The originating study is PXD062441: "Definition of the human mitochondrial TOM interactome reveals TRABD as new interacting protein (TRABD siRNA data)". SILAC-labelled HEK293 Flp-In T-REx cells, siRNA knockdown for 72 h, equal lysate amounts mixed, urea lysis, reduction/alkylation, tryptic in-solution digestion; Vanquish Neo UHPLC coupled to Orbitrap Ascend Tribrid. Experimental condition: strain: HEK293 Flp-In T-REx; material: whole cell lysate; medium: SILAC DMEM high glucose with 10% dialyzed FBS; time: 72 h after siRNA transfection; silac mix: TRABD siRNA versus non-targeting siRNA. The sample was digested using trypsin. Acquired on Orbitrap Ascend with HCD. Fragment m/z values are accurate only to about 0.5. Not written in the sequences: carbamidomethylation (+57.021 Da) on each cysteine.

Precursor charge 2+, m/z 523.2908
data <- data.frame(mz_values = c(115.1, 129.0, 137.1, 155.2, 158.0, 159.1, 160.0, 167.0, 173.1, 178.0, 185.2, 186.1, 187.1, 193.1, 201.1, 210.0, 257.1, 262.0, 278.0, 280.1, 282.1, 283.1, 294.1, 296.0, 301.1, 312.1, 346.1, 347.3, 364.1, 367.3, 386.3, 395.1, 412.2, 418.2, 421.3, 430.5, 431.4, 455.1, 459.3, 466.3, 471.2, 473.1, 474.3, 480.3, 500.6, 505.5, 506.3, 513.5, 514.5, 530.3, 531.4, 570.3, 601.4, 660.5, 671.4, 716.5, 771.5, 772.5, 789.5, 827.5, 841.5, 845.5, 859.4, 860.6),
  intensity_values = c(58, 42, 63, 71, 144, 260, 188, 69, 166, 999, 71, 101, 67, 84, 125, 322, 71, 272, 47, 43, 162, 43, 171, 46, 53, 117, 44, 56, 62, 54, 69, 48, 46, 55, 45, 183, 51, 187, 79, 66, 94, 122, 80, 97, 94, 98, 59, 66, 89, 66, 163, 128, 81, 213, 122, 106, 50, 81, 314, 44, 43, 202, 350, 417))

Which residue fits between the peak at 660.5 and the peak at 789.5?
Observed 129.0, residue mass 129.0, matched to glutamate (E).

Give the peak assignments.
158.0 a2, 185.2 y1, 186.1 b2, 257.1 b3, 282.1 y2, 418.2 y3, 466.3 y8^2, 514.5 prec-18^2, 531.4 y4, 660.5 y5, 771.5 y6-18, 772.5 y6-17, 789.5 y6, 860.6 y7

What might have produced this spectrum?
NAAEELK(+8.01)PR(+10.01)
Probability: 99%